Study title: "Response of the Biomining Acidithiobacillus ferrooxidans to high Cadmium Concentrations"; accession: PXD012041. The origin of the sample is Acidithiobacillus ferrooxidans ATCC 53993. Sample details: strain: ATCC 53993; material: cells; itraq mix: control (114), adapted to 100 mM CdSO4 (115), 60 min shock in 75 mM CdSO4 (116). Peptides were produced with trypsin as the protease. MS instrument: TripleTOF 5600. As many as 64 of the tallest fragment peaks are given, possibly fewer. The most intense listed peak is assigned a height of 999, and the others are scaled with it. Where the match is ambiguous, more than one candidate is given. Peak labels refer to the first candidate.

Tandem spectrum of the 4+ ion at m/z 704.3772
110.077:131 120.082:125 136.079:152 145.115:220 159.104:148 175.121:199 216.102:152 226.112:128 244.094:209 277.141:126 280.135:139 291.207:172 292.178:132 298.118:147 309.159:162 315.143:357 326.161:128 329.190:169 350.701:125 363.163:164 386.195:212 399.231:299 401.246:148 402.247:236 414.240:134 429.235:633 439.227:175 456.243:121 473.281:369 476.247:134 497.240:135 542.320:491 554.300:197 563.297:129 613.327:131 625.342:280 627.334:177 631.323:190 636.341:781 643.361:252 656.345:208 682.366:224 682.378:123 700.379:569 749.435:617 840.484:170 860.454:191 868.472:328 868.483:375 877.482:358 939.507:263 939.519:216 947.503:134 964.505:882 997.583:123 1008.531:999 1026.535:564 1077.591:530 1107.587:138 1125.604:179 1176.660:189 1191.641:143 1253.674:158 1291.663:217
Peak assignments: 175.121: y1 +R, 402.247: y3 +QV, 473.281: y4 +A, 636.341: y5 +Y, 749.435: y6 +L, 877.482: y7 +Q, 964.505: y8 +S, 1077.591: y9 +L, 1176.660: y10 +V, 292.178: b1 +[+144.1021]-F, 429.235: b2 +H, 542.320: b3 +I, 643.361: b4 +T, 700.379: b5 +G, 350.701: b5++, 399.231: b6++ +P, 868.483: b7 +A, 939.519: b8 +A, 1026.535: b9 +S, 1125.604: b10 +V, 1253.674: b11 +Q, 627.334: b11++, 860.454: y7-NH3, 947.503: y8-NH3, 682.378: b5-H2O, 1008.531: b9-H2O, 1107.587: b10-H2O, 554.300: b10-H2O++, 401.246: a2, 840.484: a7, 244.094: internal-QD, 363.163: internal-YAQ, 456.243: internal-QDVL, 476.247: internal-QLYA, 120.082: imm F
Likeliest peptide: [+144.1021]-FHITGPAASVQAAQDVLSQLYAQVR
Reliability: 99%
Competing matches: none
Chemical formula: C123[13C]3H200N35[15N]O37
Mass error: -5.3 ppm
Matched intensity: 68%
Neutral mass: 2813.480 Da